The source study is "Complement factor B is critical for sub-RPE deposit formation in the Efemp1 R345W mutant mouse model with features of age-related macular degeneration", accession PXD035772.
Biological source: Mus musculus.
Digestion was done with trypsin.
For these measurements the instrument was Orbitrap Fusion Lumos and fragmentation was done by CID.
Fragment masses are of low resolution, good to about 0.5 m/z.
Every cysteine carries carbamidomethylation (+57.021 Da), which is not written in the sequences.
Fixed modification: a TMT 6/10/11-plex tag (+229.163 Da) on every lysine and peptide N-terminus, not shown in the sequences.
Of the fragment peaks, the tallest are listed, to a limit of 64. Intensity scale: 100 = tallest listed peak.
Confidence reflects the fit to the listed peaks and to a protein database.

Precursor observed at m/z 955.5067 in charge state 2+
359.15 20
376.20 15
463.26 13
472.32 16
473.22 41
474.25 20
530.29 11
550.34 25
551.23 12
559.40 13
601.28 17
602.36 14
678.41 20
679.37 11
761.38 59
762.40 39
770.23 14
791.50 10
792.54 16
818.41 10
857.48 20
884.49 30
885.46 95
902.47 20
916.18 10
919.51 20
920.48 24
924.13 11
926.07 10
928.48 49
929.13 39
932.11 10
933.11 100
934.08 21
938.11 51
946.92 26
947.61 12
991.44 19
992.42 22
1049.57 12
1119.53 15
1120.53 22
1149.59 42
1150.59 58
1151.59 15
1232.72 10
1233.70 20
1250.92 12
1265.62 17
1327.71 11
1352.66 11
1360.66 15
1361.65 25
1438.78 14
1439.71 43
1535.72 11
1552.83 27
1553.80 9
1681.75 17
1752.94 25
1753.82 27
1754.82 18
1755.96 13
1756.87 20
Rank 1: EISSN(deam)TEQLQSSK
Confidence in the match: 0.98
PTMs: deamidation on N5; Formula: C74[13C]8H138N18[15N]2O31; Calculated monoisotopic mass: 1909.0046 Da; Precursor error: -3.0 ppm; Bond coverage: 10 of 12; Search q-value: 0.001; From protein: Keratin, type I cytoskeletal 12 (Krt12, Q64291); Residues the ladder does not order: S4-N5, T6-E7
Fragment matches: y1 376.20, y2 463.26, y3 550.34, y4 678.41, y5 791.50, y6 919.51, y8 1149.59, y11 1438.78, b1 359.15, b2 472.32, b3 559.40, b5 761.38, b7 991.44, b8 1119.53, b9 1232.72, b10 1360.66, y6-NH3 902.47, y3 iso1 551.23, y4 iso1 679.37